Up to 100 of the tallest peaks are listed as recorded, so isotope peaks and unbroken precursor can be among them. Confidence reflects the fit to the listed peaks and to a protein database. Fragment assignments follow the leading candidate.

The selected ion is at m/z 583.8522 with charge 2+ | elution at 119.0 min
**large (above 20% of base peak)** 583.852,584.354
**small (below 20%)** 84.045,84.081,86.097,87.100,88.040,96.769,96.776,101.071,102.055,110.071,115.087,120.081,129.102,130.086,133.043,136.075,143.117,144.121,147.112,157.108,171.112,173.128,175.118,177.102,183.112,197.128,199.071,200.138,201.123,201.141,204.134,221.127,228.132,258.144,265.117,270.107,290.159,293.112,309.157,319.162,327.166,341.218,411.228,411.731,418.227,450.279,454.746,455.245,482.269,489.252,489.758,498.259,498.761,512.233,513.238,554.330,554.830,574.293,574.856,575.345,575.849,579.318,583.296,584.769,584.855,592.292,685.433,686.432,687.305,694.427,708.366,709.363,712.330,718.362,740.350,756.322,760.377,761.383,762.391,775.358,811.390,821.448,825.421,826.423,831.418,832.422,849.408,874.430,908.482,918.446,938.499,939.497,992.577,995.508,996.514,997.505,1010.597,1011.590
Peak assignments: 84.045 is imm(Q-NH3) | 86.097 is imm(L/I) | 87.100 is imm(L/I) isotope | 88.040 is imm(D) | 101.071 is imm(Q) | 157.108 is y1-H2O | 175.118 is y1 | 341.218 is internal LVQ | 482.269 is b4 | 575.345 is precursor-NH3++ | 575.849 is precursor-NH3++ isotope | 583.852 is precursor++ | 584.354 is precursor++ isotope | 584.855 is precursor++ 2nd isotope | 685.433 is y6 | 686.432 is y6 isotope | 694.427 is b6 | 992.577 is b9 | 1010.597 is y9
Possible sequences:
1. RPIDVLVQAR (90%)
PTMs: none; Elemental formula: C51H91N17O14; Mass error: -2.8 ppm; Bond coverage: 4 of 9; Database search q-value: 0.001

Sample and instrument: Experimental condition: organism: Synechococcus; treatment: cyanophage infection. Enzyme used for proteolysis: trypsin. These are HCD spectra acquired on Q Exactive.